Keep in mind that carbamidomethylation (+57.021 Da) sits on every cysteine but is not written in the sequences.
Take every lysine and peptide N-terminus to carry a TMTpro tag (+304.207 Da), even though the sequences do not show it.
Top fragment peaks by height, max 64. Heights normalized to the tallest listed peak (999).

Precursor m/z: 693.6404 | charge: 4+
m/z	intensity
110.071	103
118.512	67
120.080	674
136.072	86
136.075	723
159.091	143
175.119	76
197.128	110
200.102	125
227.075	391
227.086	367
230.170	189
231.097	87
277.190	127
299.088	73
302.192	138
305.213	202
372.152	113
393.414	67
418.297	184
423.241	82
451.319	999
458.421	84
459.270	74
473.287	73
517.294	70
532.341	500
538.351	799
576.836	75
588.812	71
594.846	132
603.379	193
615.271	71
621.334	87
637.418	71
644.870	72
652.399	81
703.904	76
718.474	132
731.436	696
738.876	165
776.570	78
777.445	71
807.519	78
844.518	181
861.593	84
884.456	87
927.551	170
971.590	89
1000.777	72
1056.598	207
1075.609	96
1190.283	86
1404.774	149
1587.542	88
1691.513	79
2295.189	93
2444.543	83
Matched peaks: 136.075: Imm-Y | 200.102: int(AQ) | 231.097: int(TE) | 305.213: tag ion | 372.152: int(DQQ) | 418.297: b1 | 451.319: y1 | 532.341: b2 | 538.351: y2 | 603.379: b3 | 637.418: y3 | 731.436: b4 | 807.519: y5 | 844.518: b5 | 927.551: b6-18 | 1056.598: b7-18
Plausible peptides: {"LNAQLTELTDQQAAYIGVSK": "90%"}
Modifications: only the fixed ones; Monoisotopic mass: 2770.5362 Da; Matched intensity: 51%; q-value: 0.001

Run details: Proteolysis: trypsin. The peptides were measured on Orbitrap Exploris 480. Note that fragments of known charge are reported as if singly charged.